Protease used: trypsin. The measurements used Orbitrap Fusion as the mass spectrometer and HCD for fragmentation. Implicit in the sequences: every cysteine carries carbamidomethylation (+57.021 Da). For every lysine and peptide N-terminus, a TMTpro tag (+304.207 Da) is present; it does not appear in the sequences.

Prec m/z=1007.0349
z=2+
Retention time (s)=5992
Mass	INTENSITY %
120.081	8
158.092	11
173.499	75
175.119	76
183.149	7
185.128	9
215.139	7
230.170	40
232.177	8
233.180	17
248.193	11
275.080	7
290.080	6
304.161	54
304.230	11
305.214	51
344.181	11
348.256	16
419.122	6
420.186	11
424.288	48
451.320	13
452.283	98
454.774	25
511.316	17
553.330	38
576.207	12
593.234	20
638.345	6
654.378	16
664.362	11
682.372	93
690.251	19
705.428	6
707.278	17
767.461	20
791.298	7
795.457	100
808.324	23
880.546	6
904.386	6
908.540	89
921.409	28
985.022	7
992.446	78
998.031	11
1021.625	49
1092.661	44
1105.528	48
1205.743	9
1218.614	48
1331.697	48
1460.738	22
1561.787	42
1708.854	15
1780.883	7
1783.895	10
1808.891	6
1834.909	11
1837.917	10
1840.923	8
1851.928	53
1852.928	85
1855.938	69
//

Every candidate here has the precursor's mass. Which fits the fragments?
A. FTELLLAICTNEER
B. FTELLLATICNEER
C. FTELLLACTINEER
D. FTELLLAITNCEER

Answer: D

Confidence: 0.99
Assigned peaks: 120.08 is imm. F, 158.09 is y1-NH3, 175.12 is y1, 185.13 is LA internal, 215.14 is IT internal, 275.08 is NC internal, 290.08 is CE internal, 304.16 is y2, 305.21 is whole tag, 344.18 is TEL internal, 419.12 is CEE internal, 424.29 is a1, 452.28 is b1, 553.33 is b2, 576.21 is y4-NH3, 593.23 is y4, 654.38 is a3, 664.36 is b3-H2O, 682.37 is b3, 690.25 is y5-NH3, 707.28 is y5, 767.46 is a4, 791.30 is y6-NH3, 795.46 is b4, 808.32 is y6, 880.55 is a5, 904.39 is y7-NH3, 908.54 is b5, 921.41 is y7, 992.45 is y8, 998.03 is p-H2O²⁺, 1021.63 is b6, 1092.66 is b7, 1105.53 is y9, 1205.74 is b8, 1218.61 is y10, 1331.70 is y11, 1460.74 is y12, 1561.79 is y13